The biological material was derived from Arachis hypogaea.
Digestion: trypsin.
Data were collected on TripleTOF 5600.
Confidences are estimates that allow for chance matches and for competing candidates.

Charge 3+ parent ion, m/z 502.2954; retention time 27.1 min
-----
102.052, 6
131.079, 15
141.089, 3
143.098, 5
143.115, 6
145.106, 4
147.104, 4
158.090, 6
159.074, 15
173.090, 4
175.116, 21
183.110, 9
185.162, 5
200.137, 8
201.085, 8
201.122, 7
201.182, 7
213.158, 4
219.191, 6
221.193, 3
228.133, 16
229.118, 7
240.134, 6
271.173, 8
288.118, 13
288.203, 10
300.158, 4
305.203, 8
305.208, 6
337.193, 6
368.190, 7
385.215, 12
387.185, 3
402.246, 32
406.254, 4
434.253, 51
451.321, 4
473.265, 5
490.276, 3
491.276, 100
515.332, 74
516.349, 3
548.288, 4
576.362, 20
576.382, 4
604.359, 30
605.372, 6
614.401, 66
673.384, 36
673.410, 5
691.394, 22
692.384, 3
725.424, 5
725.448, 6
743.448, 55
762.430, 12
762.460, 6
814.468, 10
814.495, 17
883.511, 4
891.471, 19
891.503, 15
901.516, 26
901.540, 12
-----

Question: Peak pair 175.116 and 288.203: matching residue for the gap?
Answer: The peaks are 113.087 apart, matching leucine or isoleucine (L/I) with residue mass 113.084.

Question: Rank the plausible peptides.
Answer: [iTRAQ8plex]-EGISAEVINLR (99%)

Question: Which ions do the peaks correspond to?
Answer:
- 158.09: y1-NH3
- 175.12: y1
- 200.14: int(IN-CO)
- 201.09: int(AE)
- 201.12: int(IS)
- 213.16: int(VI)
- 228.13: int(IN)
- 229.12: int(EV)
- 271.17: y2-NH3
- 288.12: int(SAE)
- 288.20: y2
- 385.22: y3-NH3
- 387.19: int(SAEV)
- 402.25: y3
- 406.25: a1
- 434.25: b1
- 473.27: b2-H2O
- 491.28: b2
- 515.33: y4
- 576.36: a3
- 604.36: b3
- 614.40: y5
- 673.38: b4-H2O
- 691.39: b4
- 725.42: y6-H2O
- 743.45: y6
- 762.43: b5
- 814.47: y7
- 883.51: y8-H2O
- 891.47: b6
- 901.52: y8

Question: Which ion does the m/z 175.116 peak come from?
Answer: mz=175.116; ion=y1; description=the last residue (R), charge 1+

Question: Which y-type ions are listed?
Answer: y1, y2, y3, y4, y5, y6, y7 and y8.

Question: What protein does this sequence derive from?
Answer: Pyruvate dehydrogenase E1 component subunit beta (Ahy_B04g071998, A0A444ZM49), residues 265 to 275; the same sequence is also encoded elsewhere (other genes: 1).

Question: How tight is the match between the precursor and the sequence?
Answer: The calculated m/z equals 502.2927; accordingly, the error equals +5.3 ppm.